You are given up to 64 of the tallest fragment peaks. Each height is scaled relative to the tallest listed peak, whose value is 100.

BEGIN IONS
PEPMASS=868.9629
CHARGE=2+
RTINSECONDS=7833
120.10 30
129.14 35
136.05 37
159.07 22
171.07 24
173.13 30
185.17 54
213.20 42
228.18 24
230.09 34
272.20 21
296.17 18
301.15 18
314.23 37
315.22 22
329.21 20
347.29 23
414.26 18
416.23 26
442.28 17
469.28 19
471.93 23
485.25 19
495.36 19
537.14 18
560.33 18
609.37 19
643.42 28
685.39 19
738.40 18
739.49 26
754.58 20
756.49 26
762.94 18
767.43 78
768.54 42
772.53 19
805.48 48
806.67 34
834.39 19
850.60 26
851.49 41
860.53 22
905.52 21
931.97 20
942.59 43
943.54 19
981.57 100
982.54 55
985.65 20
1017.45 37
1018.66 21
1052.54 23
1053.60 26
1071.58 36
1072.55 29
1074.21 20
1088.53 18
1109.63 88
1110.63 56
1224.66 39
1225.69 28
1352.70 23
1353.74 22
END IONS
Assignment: VDGISHTSALAPVASSPK
Est. probability: 0.90
Not ruled out: none
Formula: C75H125N21O26 | Intensity explained: 19% | Cleavages seen: 5 of 17 | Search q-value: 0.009 | Protein match: Nascent polypeptide-associated complex subunit alpha, muscle-specific form (NACA, E9PAV3) | Protein positions: 751-768 | Species: Homo sapiens | Precursor neutral mass: 1735.911 Da | Order taken from the database: V1-G3, S5-H6, T7-L10, P12-K18
Annotated peaks: 129.14: y1-H2O, 272.20: b3, 609.37: b6, 685.39: y7, 739.49: y8-NH3, 756.49: y8, 981.57: b10, 982.54: b10+i, 1052.54: b11, 1352.70: y14, 1353.74: y14+i

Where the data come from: The specimen is from Homo sapiens. Sample conditions: strain: HEK-293T/17; material: cells, whole-cell extract; extract: streptavidin affinity purification, on-bead tryptic digest. Proteolysis was carried out with trypsin. MS/MS on Orbitrap Fusion, fragmentation by HCD. Expect fragment mass errors of up to 0.5 m/z.